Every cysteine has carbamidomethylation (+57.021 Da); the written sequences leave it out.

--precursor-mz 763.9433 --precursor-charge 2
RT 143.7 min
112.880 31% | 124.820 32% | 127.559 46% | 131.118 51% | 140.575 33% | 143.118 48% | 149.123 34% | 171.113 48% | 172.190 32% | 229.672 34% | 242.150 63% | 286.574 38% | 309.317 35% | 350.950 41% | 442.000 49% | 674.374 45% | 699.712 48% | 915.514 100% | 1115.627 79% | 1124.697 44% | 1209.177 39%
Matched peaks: 674.374 [y6] | 915.514 [y8 +LQ] | 1115.627 [y10 +SL] | 171.113 [b2 +GL] | 143.118 [a2]
Rank 1: GLLQSLLQAEDIVK [90%]
Modifications: none
Monoisotopic mass: 1525.8716 Da
Precursor error: +0.3 ppm
Source protein: Desmoplakin (DSP, A0A671Y523)
Taxon: Sparus aurata
Precursor neutral mass: 1525.872 Da
Order not fixed by the main ion series: G1-L2, L3-Q4, S5-L6, L7-Q8, A9-K14

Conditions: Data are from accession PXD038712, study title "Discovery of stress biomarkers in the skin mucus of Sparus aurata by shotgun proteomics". Derived from Sparus aurata. Protein digestion was performed with trypsin. Acquisition was done on Q Exactive.